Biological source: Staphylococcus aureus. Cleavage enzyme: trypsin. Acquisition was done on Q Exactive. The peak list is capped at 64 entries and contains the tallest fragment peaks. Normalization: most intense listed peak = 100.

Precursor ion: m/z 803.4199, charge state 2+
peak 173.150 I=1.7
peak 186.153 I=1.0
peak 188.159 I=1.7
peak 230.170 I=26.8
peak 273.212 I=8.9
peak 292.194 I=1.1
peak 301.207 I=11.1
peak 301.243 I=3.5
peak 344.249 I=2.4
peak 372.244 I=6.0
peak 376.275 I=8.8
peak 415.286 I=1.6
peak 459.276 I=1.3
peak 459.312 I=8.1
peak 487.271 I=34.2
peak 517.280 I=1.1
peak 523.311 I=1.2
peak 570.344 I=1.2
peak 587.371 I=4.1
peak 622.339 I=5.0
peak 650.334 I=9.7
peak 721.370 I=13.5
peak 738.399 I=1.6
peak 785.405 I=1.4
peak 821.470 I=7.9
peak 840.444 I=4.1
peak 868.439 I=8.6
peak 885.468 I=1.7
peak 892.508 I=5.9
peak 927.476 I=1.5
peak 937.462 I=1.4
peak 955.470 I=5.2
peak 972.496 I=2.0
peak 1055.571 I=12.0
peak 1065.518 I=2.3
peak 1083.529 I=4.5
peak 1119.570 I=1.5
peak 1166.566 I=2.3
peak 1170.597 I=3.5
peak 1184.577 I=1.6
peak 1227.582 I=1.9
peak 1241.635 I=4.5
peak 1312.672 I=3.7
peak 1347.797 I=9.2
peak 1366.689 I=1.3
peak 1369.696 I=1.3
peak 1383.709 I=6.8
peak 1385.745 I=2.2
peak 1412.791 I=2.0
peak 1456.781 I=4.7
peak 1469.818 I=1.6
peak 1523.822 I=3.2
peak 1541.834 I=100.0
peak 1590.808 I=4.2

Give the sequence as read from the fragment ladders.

The neutral mass calculated from the precursor m/z 803.4199 and charge 2+ is 1604.825 Da.

y series, read from the C-terminus, starting from water plus a proton (19.018):
y1 376.275: +357.257 = K(+229.16)
y2 523.311: +147.036 = M(+15.99)
y4 738.399: +215.088 = a gap, perhaps N + T, or Q + S
y5 885.468: +147.069 = F
y7 1119.570: +234.102 = a gap, perhaps A + Y, or F + S, or H + P
End of the y ladder to MH+: 486.26 = a gap, perhaps A + W, or C(+57.02) + P, or E + Q, after taking off the terminal +229.16

Stepping through the b ions from the N-terminus, beginning from a proton (1.007):
b1 301.207: +300.200 = A with the terminal +229.16
b2 372.244: +71.037 = A
b3 487.271: +115.027 = D
b4 650.334: +163.063 = Y
b5 721.370: +71.036 = A
b6 868.439: +147.069 = F
b7 955.470: +87.031 = S
b8 1083.529: +128.059 = Q
From the end of the b ladder to the whole peptide (MH+, less water): 504.29 = a gap, perhaps K(+229.16) + M(+15.99)

The assignment is [TMT6plex]-AADYAFSQM[Oxidation]K[TMT6plex], and calculation gives its mass as 1604.827 Da.

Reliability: 0.99
Marked peaks: 230.170 = intact tag, 273.212 = a1, 301.207 = b1, 344.249 = a2, 372.244 = b2, 376.275 = y1, 459.276 = a3, 459.312 = y2-CH4SO, 487.271 = b3, 523.311 = y2, 587.371 = y3-CH4SO, 622.339 = a4, 650.334 = b4, 721.370 = b5, 738.399 = y4, 821.470 = y5-CH4SO, 840.444 = a6, 868.439 = b6, 885.468 = y5, 892.508 = y6-CH4SO, 927.476 = a7, 937.462 = b7-H2O, 955.470 = b7, 1055.571 = y7-CH4SO, 1065.518 = b8-H2O, 1083.529 = b8, 1119.570 = y7, 1166.566 = b9-CH4SO, 1170.597 = y8-CH4SO, 1241.635 = y9-CH4SO